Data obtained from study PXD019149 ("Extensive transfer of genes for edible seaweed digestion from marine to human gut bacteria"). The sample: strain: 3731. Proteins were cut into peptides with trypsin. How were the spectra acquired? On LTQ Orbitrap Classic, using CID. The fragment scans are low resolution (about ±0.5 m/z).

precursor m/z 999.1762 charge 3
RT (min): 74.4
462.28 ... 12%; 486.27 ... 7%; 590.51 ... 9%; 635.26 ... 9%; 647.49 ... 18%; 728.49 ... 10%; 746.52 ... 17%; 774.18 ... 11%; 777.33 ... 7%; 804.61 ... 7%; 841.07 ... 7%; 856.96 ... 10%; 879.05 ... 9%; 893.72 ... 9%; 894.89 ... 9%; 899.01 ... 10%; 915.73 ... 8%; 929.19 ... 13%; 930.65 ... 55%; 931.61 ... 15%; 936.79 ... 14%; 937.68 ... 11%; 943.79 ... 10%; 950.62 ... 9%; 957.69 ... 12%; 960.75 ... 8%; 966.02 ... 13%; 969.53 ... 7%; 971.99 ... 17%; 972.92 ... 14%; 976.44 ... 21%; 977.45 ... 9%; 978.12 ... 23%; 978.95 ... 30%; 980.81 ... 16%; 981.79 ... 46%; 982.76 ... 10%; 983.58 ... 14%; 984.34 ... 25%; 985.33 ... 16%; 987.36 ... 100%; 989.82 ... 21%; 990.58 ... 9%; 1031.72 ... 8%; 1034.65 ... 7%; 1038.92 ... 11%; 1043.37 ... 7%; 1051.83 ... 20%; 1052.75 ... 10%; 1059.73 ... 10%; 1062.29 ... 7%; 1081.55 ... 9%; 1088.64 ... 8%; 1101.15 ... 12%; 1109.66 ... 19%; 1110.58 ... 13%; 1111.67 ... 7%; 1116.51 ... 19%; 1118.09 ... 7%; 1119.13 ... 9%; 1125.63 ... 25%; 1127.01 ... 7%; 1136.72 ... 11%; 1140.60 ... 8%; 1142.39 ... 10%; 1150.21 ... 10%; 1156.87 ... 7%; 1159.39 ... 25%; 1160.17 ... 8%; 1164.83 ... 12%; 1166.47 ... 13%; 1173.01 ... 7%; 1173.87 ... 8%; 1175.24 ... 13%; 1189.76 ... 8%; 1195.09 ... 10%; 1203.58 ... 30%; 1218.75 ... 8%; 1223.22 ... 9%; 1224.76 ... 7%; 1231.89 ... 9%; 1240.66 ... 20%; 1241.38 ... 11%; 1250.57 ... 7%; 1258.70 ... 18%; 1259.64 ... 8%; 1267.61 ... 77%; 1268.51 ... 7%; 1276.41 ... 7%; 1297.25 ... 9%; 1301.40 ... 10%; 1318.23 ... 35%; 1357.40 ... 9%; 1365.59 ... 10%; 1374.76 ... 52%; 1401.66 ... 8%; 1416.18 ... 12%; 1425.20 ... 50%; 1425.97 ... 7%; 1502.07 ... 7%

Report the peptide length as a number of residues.
A total of 29 residues.

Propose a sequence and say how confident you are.
GMPVTNFISEEKLNEVAAATM[Oxidation]VGGATLTK (very strong)

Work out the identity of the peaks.
- y4+, 462.28
- b5+, 486.27
- y6+, 590.51
- y7+, 647.49
- y8+, 746.52
- b16++, 894.89
- b17++, 930.65
- y19++, 960.75
- b18++, 966.02
- y12+, 1136.72
- b22++, 1175.24
- b23++, 1203.58
- b25++, 1267.61
- b26++, 1318.23
- b27++, 1374.76
- b28++, 1425.20

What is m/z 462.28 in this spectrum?
The annotation at m/z 462.28 is y4+, which stands for the last 4 residues (TLTK), charge 1+.

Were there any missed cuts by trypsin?
After K12; 1 in total.